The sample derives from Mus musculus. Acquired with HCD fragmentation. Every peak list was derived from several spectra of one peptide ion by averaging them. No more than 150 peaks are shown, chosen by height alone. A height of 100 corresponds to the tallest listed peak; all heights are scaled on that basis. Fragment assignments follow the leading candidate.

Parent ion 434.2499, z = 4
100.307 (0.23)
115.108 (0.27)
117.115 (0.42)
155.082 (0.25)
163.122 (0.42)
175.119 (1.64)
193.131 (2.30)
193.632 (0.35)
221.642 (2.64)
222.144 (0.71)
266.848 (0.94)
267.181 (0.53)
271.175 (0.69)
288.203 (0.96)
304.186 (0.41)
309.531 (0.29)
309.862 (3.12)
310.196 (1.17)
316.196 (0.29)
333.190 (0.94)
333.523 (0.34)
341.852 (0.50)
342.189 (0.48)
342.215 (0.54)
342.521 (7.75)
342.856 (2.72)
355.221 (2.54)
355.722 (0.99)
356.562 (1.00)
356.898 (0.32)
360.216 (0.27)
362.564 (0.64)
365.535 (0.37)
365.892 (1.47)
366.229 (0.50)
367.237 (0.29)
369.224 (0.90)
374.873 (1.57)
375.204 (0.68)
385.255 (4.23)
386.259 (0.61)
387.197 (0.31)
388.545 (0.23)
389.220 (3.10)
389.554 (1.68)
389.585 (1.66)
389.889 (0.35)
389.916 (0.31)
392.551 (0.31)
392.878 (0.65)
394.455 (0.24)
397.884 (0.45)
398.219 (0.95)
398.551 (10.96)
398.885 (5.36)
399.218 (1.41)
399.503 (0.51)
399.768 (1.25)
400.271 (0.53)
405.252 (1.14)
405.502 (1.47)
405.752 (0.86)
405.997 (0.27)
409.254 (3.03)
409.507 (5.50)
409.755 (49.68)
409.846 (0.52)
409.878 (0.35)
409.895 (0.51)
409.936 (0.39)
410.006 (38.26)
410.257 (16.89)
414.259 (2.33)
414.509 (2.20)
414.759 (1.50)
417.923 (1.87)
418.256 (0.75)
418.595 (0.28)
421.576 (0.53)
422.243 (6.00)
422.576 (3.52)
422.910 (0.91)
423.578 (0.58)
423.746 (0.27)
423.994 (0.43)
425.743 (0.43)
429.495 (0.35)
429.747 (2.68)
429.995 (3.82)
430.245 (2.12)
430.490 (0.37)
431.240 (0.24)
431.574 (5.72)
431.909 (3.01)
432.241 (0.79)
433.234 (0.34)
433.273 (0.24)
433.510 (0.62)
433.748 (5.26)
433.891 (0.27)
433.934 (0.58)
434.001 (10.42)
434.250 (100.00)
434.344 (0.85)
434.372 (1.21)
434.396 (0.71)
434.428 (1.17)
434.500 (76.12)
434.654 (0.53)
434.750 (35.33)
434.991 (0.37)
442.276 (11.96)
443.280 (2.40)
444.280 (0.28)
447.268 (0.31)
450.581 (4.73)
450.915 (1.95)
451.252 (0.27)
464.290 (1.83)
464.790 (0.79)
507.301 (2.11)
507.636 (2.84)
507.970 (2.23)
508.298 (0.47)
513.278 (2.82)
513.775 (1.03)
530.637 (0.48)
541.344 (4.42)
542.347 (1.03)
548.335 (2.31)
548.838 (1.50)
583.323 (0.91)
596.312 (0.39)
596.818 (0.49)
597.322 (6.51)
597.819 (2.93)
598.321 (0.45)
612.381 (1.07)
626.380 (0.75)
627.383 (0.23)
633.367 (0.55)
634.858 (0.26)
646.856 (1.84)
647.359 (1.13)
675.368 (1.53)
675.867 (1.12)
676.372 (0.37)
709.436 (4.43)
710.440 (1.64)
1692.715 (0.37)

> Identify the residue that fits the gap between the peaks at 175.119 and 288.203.
The difference is 113.084, which corresponds to leucine or isoleucine (L/I), residue mass 113.084.

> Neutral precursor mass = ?
Using (m/z − 1.00728) × 4, the mass is 1732.970 Da.

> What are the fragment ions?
{"175.119": "y1 +R", "288.203": "y2 +L", "385.255": "y3 +P", "193.131": "y3^2+", "442.276": "y4 +G", "221.642": "y4^2+", "541.344": "y5 +V", "271.175": "y5^2+", "612.381": "y6 +A", "709.436": "y7 +P", "355.221": "y7^2+", "513.278": "b5^2+", "342.521": "b5^3+", "374.873": "b6^3+ +P", "597.322": "b7^2+ +A", "398.551": "b7^3+", "646.856": "b8^2+ +V", "431.574": "b8^3+", "675.368": "b9^2+ +G", "450.581": "b9^3+", "399.768": "b4-H3PO4^2+", "464.290": "b5-H3PO4^2+", "548.335": "b7-H3PO4^2+", "626.380": "b9-H3PO4^2+", "409.755": "p-H3PO4^4+", "429.747": "p-H2O^4+", "429.995": "p-NH3^4+", "434.250": "p^4+", "155.082": "internal GP", "367.237": "internal VGPL", "422.243": "internal PAVGP", "115.108": "tag reporter", "117.115": "tag reporter", "193.632": "y3^2+ iso1", "222.144": "y4^2+ iso1", "342.856": "b5^3+ iso1", "355.722": "y7^2+ iso1", "375.204": "b6^3+ iso1", "386.259": "y3 iso1", "398.885": "b7^3+ iso1", "399.218": "b7^3+ iso2", "400.271": "b4-H3PO4^2+ iso1", "430.245": "p-NH3^4+ iso1", "430.490": "p-NH3^4+ iso2", "431.909": "b8^3+ iso1", "432.241": "b8^3+ iso2", "443.280": "y4 iso1", "444.280": "y4 iso2", "450.915": "b9^3+ iso1", "451.252": "b9^3+ iso2", "464.790": "b5-H3PO4^2+ iso1", "513.775": "b5^2+ iso1", "542.347": "y5 iso1", "548.838": "b7-H3PO4^2+ iso1", "597.819": "b7^2+ iso1", "598.321": "b7^2+ iso2", "647.359": "b8^2+ iso1", "675.867": "b9^2+ iso1", "676.372": "b9^2+ iso2", "710.440": "y7 iso1"}

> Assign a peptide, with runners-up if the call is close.
[iTRAQ4plex]-RRK[iTRAQ4plex]S[Phospho]EPAVGPLR (prob. 0.99)

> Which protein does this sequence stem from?
Sorbin and SH3 domain-containing protein 2 (Sorbs2, Q3UTJ2), residues 336 to 347.